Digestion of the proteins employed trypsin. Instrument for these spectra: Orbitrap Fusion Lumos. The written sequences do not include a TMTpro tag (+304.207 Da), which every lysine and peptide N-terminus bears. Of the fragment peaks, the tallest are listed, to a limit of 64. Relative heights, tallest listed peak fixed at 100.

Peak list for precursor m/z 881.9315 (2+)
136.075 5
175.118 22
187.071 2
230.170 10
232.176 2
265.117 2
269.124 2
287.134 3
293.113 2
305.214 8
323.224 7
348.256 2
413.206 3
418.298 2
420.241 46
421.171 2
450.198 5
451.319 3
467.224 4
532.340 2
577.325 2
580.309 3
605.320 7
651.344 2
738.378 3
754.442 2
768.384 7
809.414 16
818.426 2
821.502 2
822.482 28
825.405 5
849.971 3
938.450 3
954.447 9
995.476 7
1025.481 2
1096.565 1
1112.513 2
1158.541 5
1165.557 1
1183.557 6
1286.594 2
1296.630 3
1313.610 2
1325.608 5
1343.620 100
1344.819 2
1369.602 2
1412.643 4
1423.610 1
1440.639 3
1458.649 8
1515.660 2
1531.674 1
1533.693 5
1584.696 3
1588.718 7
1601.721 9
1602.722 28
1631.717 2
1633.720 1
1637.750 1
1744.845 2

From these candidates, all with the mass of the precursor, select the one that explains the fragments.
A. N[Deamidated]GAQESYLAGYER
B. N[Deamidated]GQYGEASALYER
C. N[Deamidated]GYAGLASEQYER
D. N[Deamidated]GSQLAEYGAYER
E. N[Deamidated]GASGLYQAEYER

The answer is B.

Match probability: 0.99
Peak assignments: y12 (1343.620), b1 (420.241), y1 (175.118), y7 (809.414), b6 (954.447), intact tag (305.214), b3 (605.320), y9 (995.476), b4 (768.384), b9 (1183.557), imm Y (136.075), b5 (825.405), y3-NH3 (450.198), y12-H2O (1325.608), y10 (1158.541), y3 (467.224), b10 (1296.630), y6 (738.378), y2-NH3 (287.134), y4 (580.309), y8 (938.450), b8 (1112.513), b7 (1025.481), y11 (1286.594), y5 (651.344), internal YE (293.113), a3 (577.325), internal GE (187.071), internal YE-CO (265.117), internal YGEA (421.171)